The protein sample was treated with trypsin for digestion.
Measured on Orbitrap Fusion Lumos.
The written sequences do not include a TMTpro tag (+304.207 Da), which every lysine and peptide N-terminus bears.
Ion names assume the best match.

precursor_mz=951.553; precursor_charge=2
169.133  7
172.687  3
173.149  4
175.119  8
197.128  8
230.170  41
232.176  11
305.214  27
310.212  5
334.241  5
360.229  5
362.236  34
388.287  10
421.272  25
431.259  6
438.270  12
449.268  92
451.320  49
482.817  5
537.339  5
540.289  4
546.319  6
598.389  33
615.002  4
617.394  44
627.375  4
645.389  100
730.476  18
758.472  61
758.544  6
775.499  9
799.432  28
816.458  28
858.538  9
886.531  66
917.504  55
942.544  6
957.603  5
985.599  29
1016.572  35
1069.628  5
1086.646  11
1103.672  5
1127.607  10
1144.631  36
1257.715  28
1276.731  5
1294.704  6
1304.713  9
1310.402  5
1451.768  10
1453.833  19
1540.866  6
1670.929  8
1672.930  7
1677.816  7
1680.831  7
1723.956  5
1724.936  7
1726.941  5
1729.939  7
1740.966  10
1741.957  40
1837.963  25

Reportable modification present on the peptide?
Yes, the following: dioxidation on W9.

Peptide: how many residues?
Its length is 11 residues.

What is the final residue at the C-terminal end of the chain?
It is lysine (K).

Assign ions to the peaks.
451.32 = y1, 598.39 = y2, 816.46 = y3, 917.50 = y4, 1016.57 = y5, 1144.63 = y6, 1257.72 = y7, 1453.83 = y9, 1540.87 = y10, 362.24 = b1, 449.27 = b2, 546.32 = b3, 645.39 = b4, 758.47 = b5, 886.53 = b6, 985.60 = b7, 1086.65 = b8, 1304.71 = b9, 799.43 = y3-NH3, 1127.61 = y6-NH3, 431.26 = b2-H2O, 627.38 = b4-H2O, 1069.63 = b8-NH3, 334.24 = a1, 421.27 = a2, 617.39 = a4, 730.48 = a5, 858.54 = a6, 957.60 = a7, 942.54 = p-H2O 2+, 169.13 = internal PV-CO, 197.13 = internal PV, 310.21 = internal PVI, 438.27 = internal PVIQ, 537.34 = internal PVIQV, 305.21 = intact tag

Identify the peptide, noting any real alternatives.
GSPVIQVTW(diox)FK
Estimated confidence: good, 90%

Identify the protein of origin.
Titin (Ttn, A2ASS6), residues 4651 to 4661.

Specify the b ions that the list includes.
b1, b2, b3, b4, b5, b6, b7, b8 and b9.

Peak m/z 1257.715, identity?
At m/z 1257.715: y7, corresponding to the last 7 residues (IQVTWFK), charge 1+.

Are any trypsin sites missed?
No missed sites.